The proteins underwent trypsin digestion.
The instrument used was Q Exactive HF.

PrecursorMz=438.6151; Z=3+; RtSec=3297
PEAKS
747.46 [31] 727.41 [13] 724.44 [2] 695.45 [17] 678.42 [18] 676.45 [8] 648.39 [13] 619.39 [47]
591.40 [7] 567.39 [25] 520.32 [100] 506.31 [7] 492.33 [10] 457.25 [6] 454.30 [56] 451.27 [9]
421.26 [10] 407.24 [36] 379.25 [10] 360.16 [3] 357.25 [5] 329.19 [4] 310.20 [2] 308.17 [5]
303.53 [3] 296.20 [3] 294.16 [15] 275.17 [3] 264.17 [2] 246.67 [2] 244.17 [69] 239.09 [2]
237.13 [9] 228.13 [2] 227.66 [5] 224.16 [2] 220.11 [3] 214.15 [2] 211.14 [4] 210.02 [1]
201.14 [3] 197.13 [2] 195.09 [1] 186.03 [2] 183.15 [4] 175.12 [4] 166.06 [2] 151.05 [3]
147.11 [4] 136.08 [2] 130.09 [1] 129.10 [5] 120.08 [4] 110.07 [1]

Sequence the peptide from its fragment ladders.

The neutral mass calculated from the precursor m/z 438.6151 and charge 3+ is 1312.823 Da.

y ladder from the C-terminus, baseline water + proton = 19.018:
y1 147.11: +128.09 = K
y2 244.17: +97.06 = P
y3 357.25: +113.08 = L/I
y4 454.30: +97.05 = P
y5 567.39: +113.09 = L/I
y6 695.45: +128.06 = Q
Spacing between the final y ion and MH+: 618.38 = a gap of unknown composition

The b ladder begins at 1.007 (a proton) and is read from the N-terminus:
b2 237.13: +236.12 = a gap that may be H + V (this step gives no order)
b3 294.16: +57.03 = G
b4 407.24: +113.08 = L/I
b5 520.32: +113.08 = L/I
b6 619.39: +99.07 = V
b7 747.46: +128.07 = Q

From these steps alone: {236.12}GLLVQLPLPK. Mass does not tell L from I, so L stands for either.

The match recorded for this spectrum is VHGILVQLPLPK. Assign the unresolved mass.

236.12 = VH (calculated 236.127)
Total: 1312.823 Da calculated, 1312.823 Da from the precursor.

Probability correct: 99%
Assignments: 147.11 y1, 244.17 y2, 357.25 y3, 454.30 y4, 227.66 y4 2+, 567.39 y5, 695.45 y6, 237.13 b2, 294.16 b3, 407.24 b4, 520.32 b5, 619.39 b6, 747.46 b7, 129.10 y1-H2O, 130.09 y1-NH3, 678.42 y6-NH3, 379.25 a4, 492.33 a5, 591.40 a6, 183.15 int(LP-CO), 195.09 int(HG), 211.14 int(LP), 228.13 int(VQ), 308.17 int(HGI), 421.26 int(HGIL), 110.07 imm H